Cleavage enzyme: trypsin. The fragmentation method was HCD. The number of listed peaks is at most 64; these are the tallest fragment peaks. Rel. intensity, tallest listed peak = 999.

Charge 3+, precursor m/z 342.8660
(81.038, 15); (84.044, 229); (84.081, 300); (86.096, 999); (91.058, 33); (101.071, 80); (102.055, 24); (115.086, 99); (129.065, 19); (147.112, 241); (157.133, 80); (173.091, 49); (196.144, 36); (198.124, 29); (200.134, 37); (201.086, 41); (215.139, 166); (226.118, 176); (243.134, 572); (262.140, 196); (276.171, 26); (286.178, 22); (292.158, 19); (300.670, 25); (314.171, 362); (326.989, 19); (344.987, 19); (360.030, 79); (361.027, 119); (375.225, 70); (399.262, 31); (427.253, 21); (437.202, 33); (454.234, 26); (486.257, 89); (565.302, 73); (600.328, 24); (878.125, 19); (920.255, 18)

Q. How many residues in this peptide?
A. 9 residues long.

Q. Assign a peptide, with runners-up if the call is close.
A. IEAIPQIDK
Match probability: 99%
Other contenders: none

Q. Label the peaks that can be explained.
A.
m/z 147.112: y1
m/z 262.140: y2
m/z 375.225: y3
m/z 600.328: y5
m/z 300.670: y5++
m/z 243.134: b2
m/z 314.171: b3
m/z 427.253: b4
m/z 486.257: y4-NH3
m/z 292.158: y5-NH3++
m/z 215.139: a2
m/z 286.178: a3
m/z 399.262: a4
m/z 173.091: EA-CO internal
m/z 198.124: PQ-CO internal
m/z 201.086: EA internal
m/z 226.118: PQ internal
m/z 84.044: E-H2O immonium
m/z 84.081: K-NH3 immonium
m/z 86.096: L/I immonium
m/z 101.071: Q immonium
m/z 102.055: E immonium

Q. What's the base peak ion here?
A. That's L/I immonium at m/z 86.096, in other words the immonium ion of leucine or isoleucine.